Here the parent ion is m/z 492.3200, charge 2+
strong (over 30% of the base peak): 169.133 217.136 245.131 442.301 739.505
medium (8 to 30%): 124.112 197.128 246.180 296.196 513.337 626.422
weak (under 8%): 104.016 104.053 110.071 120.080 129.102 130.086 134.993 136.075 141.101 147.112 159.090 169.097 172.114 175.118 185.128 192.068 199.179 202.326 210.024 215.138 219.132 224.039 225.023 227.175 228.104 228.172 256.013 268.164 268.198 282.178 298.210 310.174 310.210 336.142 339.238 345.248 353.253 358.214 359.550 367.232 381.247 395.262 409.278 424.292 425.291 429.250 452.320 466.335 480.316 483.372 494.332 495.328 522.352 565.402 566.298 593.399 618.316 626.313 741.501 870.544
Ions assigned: 147.11: y1, 246.18: y2, 345.25: y3, 442.30: y4, 513.34: y5, 626.42: y6, 739.51: y7, 870.54: y8, 245.13: b2, 358.21: b3, 129.10: y1-H2O, 130.09: y1-NH3, 228.17: y2-H2O, 424.29: y4-H2O, 217.14: a2, 141.10: AP-CO internal, 169.10: AP internal, 169.13: PV-CO internal, 185.13: LA internal, 197.13: PV internal, 199.18: LL-CO internal, 227.18: LL internal, 268.16: APV internal, 282.18: LAP internal, 296.20: PVV internal, 298.21: LLA internal, 367.23: APVV internal, 381.25: LAPV internal, 395.26: LLAP internal, 429.25: MLLA internal, 104.05: imm M
First choice: LMLLAPVVK (prob. 99%)
Modifications: none | Molecular formula: C47H86N10O10S | Precursor mass error: +0.5 ppm | Explained intensity: 84% | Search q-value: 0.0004 | Precursor neutral mass: 982.625 Da | Order not fixed by the main ion series: none

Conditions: Proteolysis was carried out with trypsin. Mass spectrometer used: Q Exactive HF.